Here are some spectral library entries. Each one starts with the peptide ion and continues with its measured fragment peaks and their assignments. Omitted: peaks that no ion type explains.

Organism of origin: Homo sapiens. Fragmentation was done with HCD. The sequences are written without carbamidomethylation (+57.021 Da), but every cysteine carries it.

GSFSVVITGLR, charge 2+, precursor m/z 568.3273
86.10 34 imm L/I
117.07 2 a2
120.08 100 imm F
143.12 4 internal-GL-CO
145.06 6 b2
158.09 4 y1-NH3
159.11 3 internal-SV-CO
171.11 2 internal-GL
171.15 1 internal-VV-CO
175.12 19 y1
185.16 2 internal-VI-CO
187.11 4 internal-SV
199.14 2 internal-VV
207.11 6 internal-SF-CO
213.16 2 internal-VI
217.10 8 internal-SF-H2O
235.11 7 internal-SF
271.18 3 y2-NH3
272.16 3 internal-ITG
274.12 11 b3-H2O
286.18 2 internal-SVV
288.20 18 y2
292.13 2 b3
328.20 3 y3-NH3
345.22 11 y3
361.15 13 b4-H2O
379.16 4 b4
429.25 7 y4-NH3
446.27 18 y4
460.22 4 b5-H2O
559.36 32 y5
658.42 70 y6
757.49 20 y7
844.53 25 y8
991.59 2 y9
ID confidence: high

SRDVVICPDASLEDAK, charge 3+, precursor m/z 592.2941
129.10 6 y1-H2O
130.09 3 y1-NH3
133.04 70 imm C(cam)
147.11 6 y1
185.09 4 internal-PD-CO
185.17 3 internal-VI-CO
200.14 2 y2-H2O
201.12 3 y2-NH3
213.09 18 internal-PD
213.16 2 internal-VI
218.15 20 y2
227.11 1 b2-NH3
244.14 2 b2
246.13 1 internal-IC-CO
258.09 2 internal-CP
274.12 4 internal-IC
279.16 2 b5++
284.12 9 internal-PDA
330.17 1 internal-SLE
333.18 8 y3
335.70 6 b6++
342.14 1 b3-NH3
358.16 2 internal-LED
359.17 7 b3
371.16 4 internal-PDAS
373.12 6 internal-CPD
415.71 3 b7++
430.24 2 a4
441.21 2 b4-NH3
444.15 2 internal-CPDA
444.21 3 y4-H2O
445.19 2 y4-NH3
458.24 14 b4
462.22 10 y4
464.23 4 y9-H2O++
473.23 42 y9++
484.24 2 internal-PDASL
529.31 11 a5
540.28 2 b5-NH3
544.24 5 y10-H2O++
553.25 12 y10++
557.30 77 b5
575.30 9 y5
613.28 5 internal-PDASLE
642.39 27 a6
662.34 19 y6
670.39 100 b6
715.36 2 y7-H2O
733.37 27 y7
802.42 9 a7
830.42 29 b7
848.40 18 y8
927.44 8 y9-H2O
945.45 91 y9
1042.50 2 b9
1105.48 6 y10
ID confidence: high

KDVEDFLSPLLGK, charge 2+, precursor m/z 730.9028
101.11 12 a1
102.06 9 imm E
120.08 30 imm F
129.10 100 y1-H2O
130.09 11 y1-NH3
143.12 3 internal-LG-CO
147.11 25 y1
171.11 3 internal-LG
183.15 13 internal-PL-CO
185.09 3 internal-SP
186.12 14 y2-H2O
187.11 13 y2-NH3
199.18 4 internal-LL-CO
201.12 15 internal-LS
204.13 71 y2
211.14 9 internal-PL
215.10 3 internal-DV
226.12 19 b2-H2O
227.10 4 b2-NH3
227.17 3 internal-LL
229.12 13 internal-VE
244.13 19 b2
298.18 4 internal-LSP
315.20 3 a3
317.22 33 y3
325.19 3 b3-H2O
326.17 4 b3-NH3
343.20 14 b3
411.26 3 internal-LSPL
467.73 3 b8++
527.35 43 y5
569.26 3 b5-H2O
587.27 14 b5
614.39 23 y6
721.89 5 precursor-H2O++
722.39 19 precursor-NH3++
727.47 18 y7
734.33 11 b6
847.41 11 b7
874.53 13 y8
916.44 18 b8-H2O
934.45 28 b8
989.57 25 y9
1118.60 18 y10
1144.59 27 b10
1217.68 18 y11
1257.66 13 b11
1314.69 4 b12
1332.70 23 y12
ID confidence: high